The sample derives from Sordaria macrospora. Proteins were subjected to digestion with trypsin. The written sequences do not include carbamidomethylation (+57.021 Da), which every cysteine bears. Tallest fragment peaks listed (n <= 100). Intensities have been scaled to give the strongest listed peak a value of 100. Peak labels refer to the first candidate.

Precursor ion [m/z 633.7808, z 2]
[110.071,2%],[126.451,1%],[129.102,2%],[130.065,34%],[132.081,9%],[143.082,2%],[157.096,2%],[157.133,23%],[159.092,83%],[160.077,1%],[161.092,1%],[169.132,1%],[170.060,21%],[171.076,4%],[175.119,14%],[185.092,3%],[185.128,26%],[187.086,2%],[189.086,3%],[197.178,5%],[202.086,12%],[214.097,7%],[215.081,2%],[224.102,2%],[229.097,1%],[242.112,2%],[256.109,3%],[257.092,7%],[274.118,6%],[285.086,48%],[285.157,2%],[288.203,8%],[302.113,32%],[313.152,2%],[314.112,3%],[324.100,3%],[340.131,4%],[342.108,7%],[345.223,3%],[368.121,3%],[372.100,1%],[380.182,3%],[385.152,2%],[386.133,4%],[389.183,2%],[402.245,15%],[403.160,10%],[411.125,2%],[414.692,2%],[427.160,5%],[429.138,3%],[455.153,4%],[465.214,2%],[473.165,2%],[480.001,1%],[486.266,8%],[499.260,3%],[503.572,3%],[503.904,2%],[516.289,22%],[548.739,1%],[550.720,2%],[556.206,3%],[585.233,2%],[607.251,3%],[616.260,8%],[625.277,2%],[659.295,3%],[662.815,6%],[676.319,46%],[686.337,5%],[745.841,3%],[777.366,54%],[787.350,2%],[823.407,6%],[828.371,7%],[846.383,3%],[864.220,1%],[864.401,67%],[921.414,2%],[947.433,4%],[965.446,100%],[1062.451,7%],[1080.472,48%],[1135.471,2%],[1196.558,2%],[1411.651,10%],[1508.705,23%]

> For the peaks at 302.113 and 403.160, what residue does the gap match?
Here the gap is 101.047, a match for threonine (T) with its residue mass of 101.048.

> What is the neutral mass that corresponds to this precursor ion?
It comes to 1265.547 Da, via (m/z − 1.00728) × 2.

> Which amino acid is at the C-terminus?
Arginine, i.e. R.

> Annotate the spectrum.
| m/z | ion |
|---|---|
| 159.092 | immonium W |
| 161.092 | int(TS-CO) |
| 171.076 | int(TS-H2O) |
| 175.119 | y1 |
| 189.086 | int(TS) |
| 274.118 | a2 |
| 288.203 | y2 |
| 302.113 | b2 |
| 345.223 | y3 |
| 380.182 | y7-H2O²⁺ |
| 385.152 | b3-H2O |
| 389.183 | y7²⁺ |
| 402.245 | y4 |
| 403.160 | b3 |
| 499.260 | y5-NH3 |
| 516.289 | y5 |
| 659.295 | y6-NH3 |
| 676.319 | y6 |
| 777.366 | y7 |
| 846.383 | y8-H2O |
| 864.401 | y8 |
| 947.433 | y9-H2O |
| 965.446 | y9 |
| 1080.472 | y10 |

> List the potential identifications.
{"WDTSTCNGGLR": 0.99}

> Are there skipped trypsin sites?
It has none.

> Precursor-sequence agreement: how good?
The deviation from the calculated m/z of 633.7802 is +0.9 ppm.